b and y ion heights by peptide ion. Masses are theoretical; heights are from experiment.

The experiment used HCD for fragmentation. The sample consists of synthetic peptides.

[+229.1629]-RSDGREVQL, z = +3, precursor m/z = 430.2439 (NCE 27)
132.102	15 = y1
193.639	4 = b1²⁺
237.155	3 = b2²⁺
260.160	2 = y2
294.669	100 = b3²⁺
323.180	5 = b4²⁺
401.230	3 = b5²⁺
465.751	9 = b6²⁺
515.286	27 = b7²⁺
579.315	20 = b8²⁺
588.330	12 = b3
701.394	36 = y6
816.421	2 = y7
903.453	3 = y8

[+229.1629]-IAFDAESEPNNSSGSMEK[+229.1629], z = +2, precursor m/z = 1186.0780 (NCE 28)
343.254	40 = b1
376.276	39 = y1
414.291	31 = b2
505.318	12 = y2
561.360	21 = b3
636.359	7 = y3
640.311	3 = y10²⁺
676.387	97 = b4
723.391	6 = y4
747.424	16 = b5
780.412	16 = y5
867.444	15 = y6
876.466	37 = b6
954.476	14 = y7
963.498	17 = b7
1068.519	9 = y8
1092.541	87 = b8
1182.562	3 = y9
1189.594	2 = b9
1279.615	100 = y10
1303.637	6 = b10
1408.658	10 = y11
1417.680	5 = b11
1495.690	17 = y12
1504.712	3 = b12
1591.744	2 = b13
1624.732	4 = y13
1695.769	16 = y14
1810.796	3 = y15
1957.865	1 = y16
1995.880	2 = b17

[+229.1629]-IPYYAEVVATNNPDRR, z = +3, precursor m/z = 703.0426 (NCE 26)
166.114	100 = y2²⁺
331.220	67 = y2
343.254	100 = b1
882.937	67 = y15²⁺

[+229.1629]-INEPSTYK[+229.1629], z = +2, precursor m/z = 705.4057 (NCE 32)
343.254	44 = b1
376.276	20 = y1
412.739	4 = y5²⁺
457.297	23 = b2
539.339	10 = y2
586.340	76 = b3
640.387	7 = y3
683.393	16 = b4
727.419	7 = y4
770.425	4 = b5
824.472	100 = y5
871.472	5 = b6
953.514	16 = y6
1034.536	9 = b7
1067.557	60 = y7